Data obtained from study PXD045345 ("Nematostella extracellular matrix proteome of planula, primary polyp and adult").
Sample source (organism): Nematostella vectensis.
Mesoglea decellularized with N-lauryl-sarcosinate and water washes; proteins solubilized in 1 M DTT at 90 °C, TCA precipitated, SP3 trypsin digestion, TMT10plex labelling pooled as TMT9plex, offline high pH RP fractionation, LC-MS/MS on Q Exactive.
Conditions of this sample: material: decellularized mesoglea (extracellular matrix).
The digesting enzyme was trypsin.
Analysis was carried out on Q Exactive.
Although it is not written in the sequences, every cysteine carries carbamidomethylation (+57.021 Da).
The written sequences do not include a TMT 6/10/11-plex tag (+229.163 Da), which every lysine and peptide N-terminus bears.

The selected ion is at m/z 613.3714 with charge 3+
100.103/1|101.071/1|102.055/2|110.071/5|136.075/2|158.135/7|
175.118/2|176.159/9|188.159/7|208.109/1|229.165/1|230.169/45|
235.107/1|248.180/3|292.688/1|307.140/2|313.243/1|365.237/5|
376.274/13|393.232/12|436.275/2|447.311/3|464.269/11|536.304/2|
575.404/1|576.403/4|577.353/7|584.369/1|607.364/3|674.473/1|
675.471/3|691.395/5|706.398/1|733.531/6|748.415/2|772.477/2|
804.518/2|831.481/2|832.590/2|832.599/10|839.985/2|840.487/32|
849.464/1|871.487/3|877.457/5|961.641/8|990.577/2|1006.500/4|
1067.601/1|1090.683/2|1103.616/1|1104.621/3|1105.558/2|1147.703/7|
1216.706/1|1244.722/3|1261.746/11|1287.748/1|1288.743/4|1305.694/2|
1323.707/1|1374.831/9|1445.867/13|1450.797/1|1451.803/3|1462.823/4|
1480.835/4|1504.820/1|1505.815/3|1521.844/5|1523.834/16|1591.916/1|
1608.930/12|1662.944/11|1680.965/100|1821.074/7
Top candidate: YALNGEEVKK - almost certain, 99%
Modifications: only the fixed ones
Monoisotopic mass: 1837.0918 Da
Mass error: +0.3 ppm
Intensity explained: 40%
Bonds covered: 9 of 9
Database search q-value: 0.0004
Protein: 40S ribosomal protein S4 (NEMVEDRAFT_v1g173646, A7SRV8)
Neutral mass: 1837.092 Da
Residues the ladder does not order: none
Fragment annotation: 102.055 -> Imm-E | 136.075 -> Imm-Y | 230.169 -> tag ion | 365.237 -> a1 | 376.274 -> y1 | 393.232 -> b1 | 436.275 -> a2 | 464.269 -> b2 | 577.353 -> b3 | 607.364 -> prec-18^3 | 691.395 -> b4 | 733.531 -> y2 | 748.415 -> b5 | 832.599 -> y3 | 849.464 -> a6 | 877.457 -> b6 | 961.641 -> y4 | 1006.500 -> b7 | 1090.683 -> y5 | 1105.558 -> b8 | 1147.703 -> y6 | 1244.722 -> y7-17 | 1261.746 -> y7 | 1374.831 -> y8 | 1445.867 -> y9 | 1462.823 -> b9